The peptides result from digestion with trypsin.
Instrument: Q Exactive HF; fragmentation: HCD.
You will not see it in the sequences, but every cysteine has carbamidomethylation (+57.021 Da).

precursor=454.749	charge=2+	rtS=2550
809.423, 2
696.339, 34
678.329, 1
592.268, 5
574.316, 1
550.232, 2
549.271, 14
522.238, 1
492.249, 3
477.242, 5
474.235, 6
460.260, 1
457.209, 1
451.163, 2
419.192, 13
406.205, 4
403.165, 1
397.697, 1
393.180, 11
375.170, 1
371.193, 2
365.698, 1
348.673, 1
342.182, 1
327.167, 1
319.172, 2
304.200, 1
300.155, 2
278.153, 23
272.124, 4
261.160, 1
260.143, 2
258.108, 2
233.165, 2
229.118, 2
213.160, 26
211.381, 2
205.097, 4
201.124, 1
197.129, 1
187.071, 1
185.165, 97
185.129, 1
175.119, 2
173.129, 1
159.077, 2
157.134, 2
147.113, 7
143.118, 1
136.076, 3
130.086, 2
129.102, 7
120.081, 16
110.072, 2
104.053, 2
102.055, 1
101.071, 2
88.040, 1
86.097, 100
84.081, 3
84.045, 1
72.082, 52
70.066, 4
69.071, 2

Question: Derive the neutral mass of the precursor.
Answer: The m/z less the proton mass (1.00728), all multiplied by 2, is 907.483 Da.

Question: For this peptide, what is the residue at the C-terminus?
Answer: That is lysine (K).

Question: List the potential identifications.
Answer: VIFGVDMK
Confidence: almost certain
Lower-ranked matches: -

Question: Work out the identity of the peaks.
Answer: 86.10 immonium L/I, 185.17 a(2), 72.08 immonium V, 696.34 y(6), 213.16 b(2), 278.15 y(2), 120.08 immonium F, 549.27 y(5), 419.19 int. FGVD, 393.18 y(3), 147.11 y(1), 129.10 y(1)-H2O, 474.24 y(4)-H2O, 205.10 int. FG, 272.12 int. GVD, 492.25 y(4), 84.08 immonium K-NH3, 260.14 y(2)-H2O, 233.17 int. IF-CO, 104.05 immonium M, 809.42 y(7), 130.09 y(1)-NH3, 375.17 y(3)-H2O, 403.17 int. GVDM, 348.67 y(6)++, 261.16 int. IF, 678.33 y(6)-H2O, 88.04 immonium D

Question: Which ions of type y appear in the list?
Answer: y1, y2, y3, y4, y5, y6 and y7.

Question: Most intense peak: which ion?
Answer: The peak at m/z 86.097 is the ion immonium L/I, which here means the immonium ion of leucine or isoleucine.

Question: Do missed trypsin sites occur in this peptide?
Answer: No missed cleavages.